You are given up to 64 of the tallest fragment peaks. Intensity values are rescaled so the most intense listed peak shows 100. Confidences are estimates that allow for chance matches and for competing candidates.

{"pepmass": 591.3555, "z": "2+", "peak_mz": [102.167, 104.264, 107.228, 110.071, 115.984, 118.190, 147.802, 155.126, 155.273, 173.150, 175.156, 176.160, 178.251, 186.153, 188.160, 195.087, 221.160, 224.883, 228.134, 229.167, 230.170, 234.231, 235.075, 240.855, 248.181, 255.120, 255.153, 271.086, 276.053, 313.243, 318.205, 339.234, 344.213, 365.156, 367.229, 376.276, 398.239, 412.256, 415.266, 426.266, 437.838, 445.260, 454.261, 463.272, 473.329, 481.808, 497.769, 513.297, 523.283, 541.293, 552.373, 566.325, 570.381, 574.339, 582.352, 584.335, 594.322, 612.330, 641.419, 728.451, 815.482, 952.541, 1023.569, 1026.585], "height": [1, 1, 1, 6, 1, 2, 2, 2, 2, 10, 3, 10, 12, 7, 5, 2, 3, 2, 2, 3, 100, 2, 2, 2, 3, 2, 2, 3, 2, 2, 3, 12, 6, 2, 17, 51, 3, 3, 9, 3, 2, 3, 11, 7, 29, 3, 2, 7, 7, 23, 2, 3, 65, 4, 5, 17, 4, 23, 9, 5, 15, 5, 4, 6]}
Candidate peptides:
1. [+229.1629]-HSSAPPK[+229.1629]: very strong
Modified residues: a TMT 6/10/11-plex tag on the N-terminus and a TMT 6/10/11-plex tag on K7 | Monoisotopic mass: 1180.6970 Da | Precursor error: -0.5 ppm | Share of listed intensity explained: 73% | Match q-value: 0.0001 | Order not shown by the fragments: none
Fragment annotation:
- imm H, 110.071
- intact tag, 230.170
- a1, 339.234
- b1, 367.229
- y1, 376.276
- a2, 426.266
- b2, 454.261
- y2, 473.329
- a3, 513.297
- b3-H2O, 523.283
- b3, 541.293
- y3-H2O, 552.373
- y3, 570.381
- precursor-H2O 2+, 582.352
- a4, 584.335
- b4-H2O, 594.322
- b4, 612.330
- y4, 641.419
- y5, 728.451
- y6, 815.482

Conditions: The material is from Homo sapiens. Experimental condition: material: secretome (cell culture supernatant). The digest was prepared with trypsin. The experiment used Q Exactive as its mass spectrometer.